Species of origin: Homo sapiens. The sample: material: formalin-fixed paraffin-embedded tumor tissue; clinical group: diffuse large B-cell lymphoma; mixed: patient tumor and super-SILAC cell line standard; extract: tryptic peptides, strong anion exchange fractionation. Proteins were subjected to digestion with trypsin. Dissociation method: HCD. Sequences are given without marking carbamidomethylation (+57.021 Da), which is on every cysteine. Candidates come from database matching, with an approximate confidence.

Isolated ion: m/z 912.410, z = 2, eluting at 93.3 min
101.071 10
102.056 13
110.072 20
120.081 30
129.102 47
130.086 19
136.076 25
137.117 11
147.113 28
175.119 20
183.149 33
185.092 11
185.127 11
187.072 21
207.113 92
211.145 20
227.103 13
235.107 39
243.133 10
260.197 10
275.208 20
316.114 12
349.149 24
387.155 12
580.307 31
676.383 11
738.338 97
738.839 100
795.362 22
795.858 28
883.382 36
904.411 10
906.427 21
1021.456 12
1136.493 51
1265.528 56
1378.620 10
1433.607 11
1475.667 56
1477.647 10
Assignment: SFNPLEDDDDCQIKK (99%)
Formula: C76H118N20O30S; Calculated monoisotopic mass: 1822.8043 Da; Source protein: Inositol 1,4,5-triphosphate receptor associated 2 (IRAG2, Q12912); Location: 345-359; Measured neutral mass: 1822.805 Da
Assigned peaks:
mz,ion
147.113,y1
275.208,y2
676.383,y5
906.427,y7
1021.456,y8
1136.493,y9
1265.528,y10
1378.620,y11
1475.667,y12
738.338,y12^2+
795.362,y13^2+
235.107,b2
349.149,b3
129.102,y1-18
130.086,y1-17
207.113,a2
183.149,internal PL-28
211.145,internal PL
243.133,internal LE
101.071,imm(Q)
102.056,imm(E)
120.081,imm(F)
738.839,y12^2+ M+1
795.858,y13^2+ M+1